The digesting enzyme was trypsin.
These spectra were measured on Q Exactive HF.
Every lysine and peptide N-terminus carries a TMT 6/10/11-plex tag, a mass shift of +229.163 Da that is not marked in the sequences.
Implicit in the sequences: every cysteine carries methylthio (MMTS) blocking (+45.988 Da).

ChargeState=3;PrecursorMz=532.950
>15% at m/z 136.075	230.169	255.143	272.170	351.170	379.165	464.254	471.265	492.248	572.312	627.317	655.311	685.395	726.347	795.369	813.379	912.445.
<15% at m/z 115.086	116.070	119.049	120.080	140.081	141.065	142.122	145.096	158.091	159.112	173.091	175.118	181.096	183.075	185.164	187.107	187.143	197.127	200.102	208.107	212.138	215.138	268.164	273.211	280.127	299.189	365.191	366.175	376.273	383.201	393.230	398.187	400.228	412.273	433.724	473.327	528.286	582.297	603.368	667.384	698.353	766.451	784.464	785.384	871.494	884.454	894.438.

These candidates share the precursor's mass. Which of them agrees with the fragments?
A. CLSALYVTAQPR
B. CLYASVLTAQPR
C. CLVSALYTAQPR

Best fit: B

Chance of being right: 99%
Matched peaks: 136.075 is Y immonium | 145.096 is internal-TA-CO | 158.091 is y1-NH3 | 159.112 is internal-SV-CO | 173.091 is internal-TA | 175.118 is y1 | 187.107 is internal-SV | 187.143 is internal-LT-CO | 197.127 is internal-LT-H2O | 200.102 is internal-AQ | 215.138 is internal-LT | 230.169 is whole tag | 255.143 is y2-NH3 | 272.170 is y2 | 351.170 is a1 | 379.165 is b1 | 383.201 is y3-NH3 | 400.228 is y3 | 464.254 is a2 | 471.265 is y4 | 492.248 is b2 | 572.312 is y5 | 627.317 is a3 | 655.311 is b3 | 667.384 is y6-H2O | 685.395 is y6 | 698.353 is a4 | 726.347 is b4 | 766.451 is y7-H2O | 784.464 is y7 | 785.384 is a5 | 795.369 is b5-H2O | 813.379 is b5 | 871.494 is y8 | 884.454 is a6 | 894.438 is b6-H2O | 912.445 is b6